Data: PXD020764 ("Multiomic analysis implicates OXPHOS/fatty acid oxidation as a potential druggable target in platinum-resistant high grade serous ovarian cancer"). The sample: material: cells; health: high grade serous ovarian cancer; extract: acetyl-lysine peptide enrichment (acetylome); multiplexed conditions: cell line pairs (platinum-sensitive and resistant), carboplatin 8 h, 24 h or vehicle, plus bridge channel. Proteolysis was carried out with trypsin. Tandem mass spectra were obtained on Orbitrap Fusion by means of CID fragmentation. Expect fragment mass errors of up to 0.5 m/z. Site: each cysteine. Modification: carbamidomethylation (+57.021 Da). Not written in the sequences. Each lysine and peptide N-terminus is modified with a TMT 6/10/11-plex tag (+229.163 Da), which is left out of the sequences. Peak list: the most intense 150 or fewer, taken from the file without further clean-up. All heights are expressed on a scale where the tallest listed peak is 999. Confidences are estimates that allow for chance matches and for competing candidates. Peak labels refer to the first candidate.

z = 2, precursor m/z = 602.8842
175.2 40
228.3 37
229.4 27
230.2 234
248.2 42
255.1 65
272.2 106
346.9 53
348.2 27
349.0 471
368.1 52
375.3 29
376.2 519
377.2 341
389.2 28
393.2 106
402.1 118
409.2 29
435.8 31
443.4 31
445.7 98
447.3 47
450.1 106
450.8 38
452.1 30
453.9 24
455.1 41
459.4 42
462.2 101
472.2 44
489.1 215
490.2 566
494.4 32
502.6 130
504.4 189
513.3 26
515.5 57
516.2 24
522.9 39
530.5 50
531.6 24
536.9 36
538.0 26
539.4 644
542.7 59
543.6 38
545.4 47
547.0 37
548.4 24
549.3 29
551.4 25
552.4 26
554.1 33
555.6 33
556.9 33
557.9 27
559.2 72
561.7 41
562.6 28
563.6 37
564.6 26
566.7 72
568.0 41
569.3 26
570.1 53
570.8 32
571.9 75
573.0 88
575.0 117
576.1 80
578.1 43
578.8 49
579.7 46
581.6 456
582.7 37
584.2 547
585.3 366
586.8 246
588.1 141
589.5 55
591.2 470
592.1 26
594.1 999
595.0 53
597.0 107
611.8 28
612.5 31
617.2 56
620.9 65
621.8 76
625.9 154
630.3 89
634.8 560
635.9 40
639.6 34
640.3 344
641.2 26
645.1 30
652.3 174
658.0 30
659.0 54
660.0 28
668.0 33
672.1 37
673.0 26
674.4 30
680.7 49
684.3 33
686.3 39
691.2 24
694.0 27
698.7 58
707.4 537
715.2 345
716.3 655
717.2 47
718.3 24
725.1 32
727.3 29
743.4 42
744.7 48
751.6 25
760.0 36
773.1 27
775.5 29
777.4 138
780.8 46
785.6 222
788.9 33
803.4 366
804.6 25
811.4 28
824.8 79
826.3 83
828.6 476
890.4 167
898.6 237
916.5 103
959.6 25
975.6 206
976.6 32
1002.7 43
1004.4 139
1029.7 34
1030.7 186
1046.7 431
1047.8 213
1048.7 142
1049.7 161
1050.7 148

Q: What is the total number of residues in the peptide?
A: 8 amino acid residues.

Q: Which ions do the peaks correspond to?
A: 349.0 [a1]; 402.1 [y3]; 462.2 [a2]; 489.1 [y4]; 490.2 [b2]; 594.1 [p-H2O^2]; 715.2 [y6]; 716.3 [b4]; 717.2 [b4 13C]; 785.6 [b5-H2O]; 803.4 [b5]; 804.6 [b5 13C]; 828.6 [y7]; 898.6 [b6-H2O]; 916.5 [b6]; 1030.7 [b7]

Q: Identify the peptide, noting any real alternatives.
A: FLLLSINR
Estimated confidence: 95%
Could also be: none found

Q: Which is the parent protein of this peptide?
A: Alpha-1,3/1,6-mannosyltransferase ALG2 (ALG2, Q9H553), residues 226 to 233.